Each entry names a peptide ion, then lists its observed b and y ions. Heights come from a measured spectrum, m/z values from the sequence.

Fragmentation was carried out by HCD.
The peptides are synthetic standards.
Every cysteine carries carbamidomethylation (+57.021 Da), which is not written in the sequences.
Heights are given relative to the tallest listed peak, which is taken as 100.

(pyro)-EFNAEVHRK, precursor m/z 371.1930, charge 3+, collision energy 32
[147.113,8.0] y1
[220.640,28.0] y3++
[259.108,18.0] b2
[270.174,43.0] y4++
[303.214,35.0] y2
[334.696,17.0] y5++
[370.214,61.0] y6++
[373.151,21.0] b3
[427.236,26.0] y7++
[440.273,100.0] y3
[539.341,78.0] y4
[668.384,46.0] y5
[739.421,10.0] y6

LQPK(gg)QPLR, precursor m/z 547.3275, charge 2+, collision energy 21
[175.119,2.0] y1
[242.150,45.0] b2
[385.256,3.0] y3
[426.756,100.0] y6++
[490.785,3.0] y7++
[513.314,2.0] y4
[581.341,1.0] b4
[852.505,90.0] y6
[919.536,1.0] b7

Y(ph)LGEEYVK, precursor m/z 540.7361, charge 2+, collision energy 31
[147.113,9.0] y1
[246.181,8.0] y2
[357.121,7.0] b2
[409.245,6.0] y3
[414.142,2.0] b3
[419.221,2.0] y7++
[538.287,9.0] y4
[667.330,4.0] y5
[724.351,100.0] y6
[837.435,9.0] y7

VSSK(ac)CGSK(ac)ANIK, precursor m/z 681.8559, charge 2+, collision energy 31
[147.113,15.0] y1
[187.108,9.0] b2
[260.197,7.0] y2
[374.240,11.0] y3
[444.245,5.0] b4
[445.277,15.0] y4
[460.237,6.0] y8++
[545.290,23.0] y9++
[588.806,10.0] y10++
[615.382,10.0] y5
[632.322,7.0] y11++
[702.414,11.0] y6
[759.436,64.0] y7
[918.435,2.0] b8
[919.467,100.0] y8
[989.472,2.0] b9
[1089.572,12.0] y9
[1176.604,13.0] y10
[1216.599,2.0] b11
[1263.636,8.0] y11

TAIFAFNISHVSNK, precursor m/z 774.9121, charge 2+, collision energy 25
[147.113,15.6] y1
[173.092,40.6] b2
[261.156,15.6] y2
[286.176,62.5] b3
[348.188,34.4] y3
[433.245,15.6] b4
[447.256,12.5] y4
[504.282,25.0] b5
[523.275,6.2] y9++
[558.793,9.4] y10++
[584.315,18.8] y5
[632.328,96.9] y11++
[651.350,6.2] b6
[671.347,37.5] y6
[688.870,100.0] y12++
[724.388,9.4] y13++
[765.393,6.2] b7
[784.431,21.9] y7
[878.477,12.5] b8
[898.474,53.1] y8
[1045.542,81.2] y9
[1102.568,9.4] b10
[1116.580,75.0] y10
[1201.636,28.1] b11
[1263.648,87.5] y11
[1376.732,9.4] y12

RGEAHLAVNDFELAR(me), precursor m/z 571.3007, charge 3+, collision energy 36
[189.135,23.0] y1
[260.172,4.0] y2
[276.138,97.0] b5++
[332.680,58.0] b6++
[343.172,8.0] b3
[368.198,48.0] b7++
[373.256,13.0] y3
[414.210,33.0] b4
[417.733,4.0] b8++
[474.754,2.0] b9++
[502.298,12.0] y4
[532.268,8.0] b10++
[551.268,100.0] b5
[649.367,29.0] y5
[664.353,5.0] b6
[735.390,9.0] b7
[764.394,16.0] y6
[834.458,2.0] b8
[878.437,38.0] y7
[977.505,22.0] y8
[1048.542,18.0] y9
[1063.528,2.0] b10
[1161.626,4.0] y10

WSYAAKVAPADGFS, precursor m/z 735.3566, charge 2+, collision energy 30
[106.050,6.0] y1
[253.118,47.0] y2
[274.119,59.0] b2
[310.140,3.0] y3
[425.167,6.0] y4
[437.182,15.0] b3
[439.232,3.0] b8++
[487.758,3.0] b9++
[496.204,2.0] y5
[508.219,14.0] b4
[523.277,3.0] b10++
[579.256,15.0] b5
[580.790,5.0] b11++
[593.257,100.0] y6
[609.301,10.0] b12++
[664.294,26.0] y7
[707.351,11.0] b6
[763.362,3.0] y8
[806.420,29.0] b7
[877.457,58.0] b8
[891.457,14.0] y9
[962.494,20.0] y10
[974.509,6.0] b9
[1033.531,20.0] y11
[1045.547,11.0] b10
[1160.573,9.0] b11
[1196.595,21.0] y12
[1217.595,53.0] b12
[1283.627,13.0] y13

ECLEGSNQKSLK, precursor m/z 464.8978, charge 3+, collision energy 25
[147.113,8.0] y1
[290.081,8.0] b2
[347.229,4.0] y3
[359.216,5.0] y6++
[402.732,8.0] y7++
[431.243,90.0] y8++
[475.324,3.0] y4
[495.764,85.0] y9++
[552.306,100.0] y10++
[632.322,9.0] y11++
[717.425,3.0] y6
[804.457,2.0] y7
[861.479,11.0] y8
[990.521,2.0] y9

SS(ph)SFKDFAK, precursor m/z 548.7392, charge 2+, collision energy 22
[147.113,57.0] y1
[218.150,15.0] y2
[255.038,10.0] b2
[365.218,100.0] y3
[421.724,39.0] y7++
[480.245,26.0] y4
[505.223,11.0] y8++
[608.340,16.0] y5
[732.260,21.0] b6
[755.409,14.0] y6
[842.441,12.0] y7
[950.366,8.0] b8

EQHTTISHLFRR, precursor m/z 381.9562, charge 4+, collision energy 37
[175.119,86.0] y1
[239.648,5.0] y3++
[243.482,11.0] y5+++
[272.493,3.0] y6+++
[296.190,25.0] y4++
[331.220,3.0] y2
[364.719,40.0] y5++
[395.167,7.0] b3
[408.235,100.0] y6++
[464.777,25.0] y7++
[478.288,14.0] y3
[496.215,2.0] b4
[515.301,13.0] y8++
[565.825,12.0] y9++
[591.373,15.0] y4
[728.431,2.0] y5
[815.464,2.0] y6